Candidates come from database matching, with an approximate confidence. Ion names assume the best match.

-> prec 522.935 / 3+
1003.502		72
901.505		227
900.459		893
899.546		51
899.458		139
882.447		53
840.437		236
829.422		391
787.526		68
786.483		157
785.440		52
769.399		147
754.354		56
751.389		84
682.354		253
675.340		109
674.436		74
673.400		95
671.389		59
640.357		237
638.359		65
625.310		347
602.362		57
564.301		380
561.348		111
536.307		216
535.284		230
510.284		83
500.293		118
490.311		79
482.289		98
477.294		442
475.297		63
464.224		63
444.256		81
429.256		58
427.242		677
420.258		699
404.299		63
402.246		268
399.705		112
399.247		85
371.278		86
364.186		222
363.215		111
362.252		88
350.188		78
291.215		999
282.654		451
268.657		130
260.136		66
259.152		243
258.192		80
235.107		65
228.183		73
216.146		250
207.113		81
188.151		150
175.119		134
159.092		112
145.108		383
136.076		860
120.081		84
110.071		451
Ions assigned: 291.215 is y1 +K[+144.1021] | 477.294 is y2 +W | 640.357 is y3 +Y | 769.399 is y4 +E | 840.437 is y5 +A | 1003.502 is y6 +Y | 259.152 is b1 +[+144.1021]-N | 427.242 is b3 +PA | 564.301 is b4 +H | 282.654 is b4^2+ | 364.186 is b5^2+ +Y | 399.705 is b6^2+ +A | 464.224 is b7^2+ +E | 751.389 is y4-18 | 399.247 is a3 | 536.307 is a4 | 207.113 is int YA-28 | 235.107 is int YA | 110.071 is immonium H | 136.076 is immonium Y | 159.092 is immonium W | 145.108 is whole tag
Plausible peptides: {"[+144.1021]-NPAHYAEYWK[+144.1021]": 0.99}
Chemical formula: C69[13C]6H103N17[15N]2O18
Theoretical neutral mass: 1565.7870 Da
Bond coverage: 8 of 9
Source protein: Enoyl-CoA delta isomerase 1, mitochondrial (Eci1, P42125)
Residues: 104-113
Taxon: Mus musculus

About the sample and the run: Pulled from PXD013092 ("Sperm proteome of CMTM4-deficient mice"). The material is from Mus musculus. Sample details: material: sperm; itraq mix: Cmtm4 knockout and wild type. Peptides were generated by digestion with trypsin. Spectra from Q Exactive.